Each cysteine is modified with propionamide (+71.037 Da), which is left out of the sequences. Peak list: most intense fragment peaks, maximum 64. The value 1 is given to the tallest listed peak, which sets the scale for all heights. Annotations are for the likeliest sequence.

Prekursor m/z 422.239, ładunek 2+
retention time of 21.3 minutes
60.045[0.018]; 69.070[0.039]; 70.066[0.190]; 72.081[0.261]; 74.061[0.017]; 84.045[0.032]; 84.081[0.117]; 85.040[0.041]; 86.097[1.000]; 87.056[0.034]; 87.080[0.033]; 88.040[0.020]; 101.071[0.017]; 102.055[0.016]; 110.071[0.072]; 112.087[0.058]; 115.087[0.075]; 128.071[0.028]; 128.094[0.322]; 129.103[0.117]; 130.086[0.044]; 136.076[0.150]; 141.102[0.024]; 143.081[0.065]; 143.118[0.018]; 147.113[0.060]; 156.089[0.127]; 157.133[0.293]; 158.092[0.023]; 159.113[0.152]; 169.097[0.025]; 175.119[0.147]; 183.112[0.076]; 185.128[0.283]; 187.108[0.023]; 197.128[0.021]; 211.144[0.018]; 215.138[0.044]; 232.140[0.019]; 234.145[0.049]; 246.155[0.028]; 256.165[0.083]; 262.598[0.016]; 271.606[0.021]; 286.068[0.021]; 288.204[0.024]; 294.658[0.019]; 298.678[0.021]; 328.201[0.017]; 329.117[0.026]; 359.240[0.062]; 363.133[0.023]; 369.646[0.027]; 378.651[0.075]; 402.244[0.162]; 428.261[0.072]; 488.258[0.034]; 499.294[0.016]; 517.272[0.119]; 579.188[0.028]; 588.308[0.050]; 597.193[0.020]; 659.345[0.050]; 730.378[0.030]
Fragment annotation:
175.119  y1 +R
232.140  y2 +G
402.244  y4 +GI
517.272  y5 +N[Deamidated]
588.308  y6 +A
294.658  y6 2+
659.345  y7 +A
730.378  y8 +A
185.128  b2 +IA
256.165  b3 +A
158.092  y1-NH3
328.201  y3-NH3
157.133  a2
115.087  int. AA-CO
143.081  int. AA
86.097  L/I immonium
112.087  R-NH3 immonium
First choice: IAAAN[Deamidated]GIGR
Confidence in the match: secure
Mods: deamidation on N5; Explained intensity: 48%; Cleavages seen: 7 of 8; Protein's organism: Homo sapiens; Precursor neutral mass: 842.463 Da

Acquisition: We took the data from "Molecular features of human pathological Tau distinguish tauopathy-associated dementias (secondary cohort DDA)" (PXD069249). The sample comes from Homo sapiens. Brain homogenised, sarkosyl-insoluble fraction isolated, FASP digestion with trypsin, C18 desalting; nanoLC (120 min gradient, C18) on Q Exactive, label-free DDA with HCD. Recorded for this sample: material: brain tissue, Brodmann area 39; extract: sarkosyl-insoluble fraction; clinical group: corticobasal degeneration. The protein sample was treated with trypsin for digestion. Instrument: Q Exactive HF, HCD.